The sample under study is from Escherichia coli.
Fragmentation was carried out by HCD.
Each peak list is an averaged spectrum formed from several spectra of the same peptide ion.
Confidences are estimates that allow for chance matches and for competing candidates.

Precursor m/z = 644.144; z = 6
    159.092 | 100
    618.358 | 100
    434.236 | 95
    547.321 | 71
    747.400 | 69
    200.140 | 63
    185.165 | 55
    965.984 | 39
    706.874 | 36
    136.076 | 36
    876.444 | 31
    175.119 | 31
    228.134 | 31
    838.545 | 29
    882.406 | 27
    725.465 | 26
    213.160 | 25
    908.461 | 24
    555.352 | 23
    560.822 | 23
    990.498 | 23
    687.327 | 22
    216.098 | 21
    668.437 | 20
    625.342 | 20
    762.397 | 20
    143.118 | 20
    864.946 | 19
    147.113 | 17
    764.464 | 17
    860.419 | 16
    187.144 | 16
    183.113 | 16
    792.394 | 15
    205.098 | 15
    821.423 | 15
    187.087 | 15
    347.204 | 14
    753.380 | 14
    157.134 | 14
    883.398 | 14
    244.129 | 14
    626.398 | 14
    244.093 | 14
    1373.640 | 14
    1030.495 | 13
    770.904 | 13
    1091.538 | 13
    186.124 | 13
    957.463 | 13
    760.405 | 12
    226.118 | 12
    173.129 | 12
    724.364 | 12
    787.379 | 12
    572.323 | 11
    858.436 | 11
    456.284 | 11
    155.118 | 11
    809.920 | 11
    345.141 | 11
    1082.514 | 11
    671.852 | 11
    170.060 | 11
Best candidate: FGSSISGSHVAIDDIEGAWN[Deamidated]SSTQYEGGNKGHRPAVK (confidence 90%)
Modified residues: deamidation on N20; Calculated monoisotopic mass: 3858.8198 Da; Protein: Glutamine synthetase (glnA, P0A9C5); Protein positions: 141-177; Taxon: Escherichia coli
Assignments: 147.113 (y1), 764.464 (y7), 560.822 (y11^2+), 625.342 (y12^2+), 706.874 (y13^2+), 770.904 (y14^2+), 821.423 (y15^2+), 864.946 (y16^2+), 908.461 (y17^2+), 965.984 (y18^2+), 205.098 (b2), 1030.495 (b11), 1373.640 (b14), 687.327 (b14^2+), 762.397 (y14-NH3^2+), 957.463 (y18-NH3^2+), 187.087 (b2-H2O), 244.093 (internal-EGG), 136.076 (imm Y), 159.092 (imm W)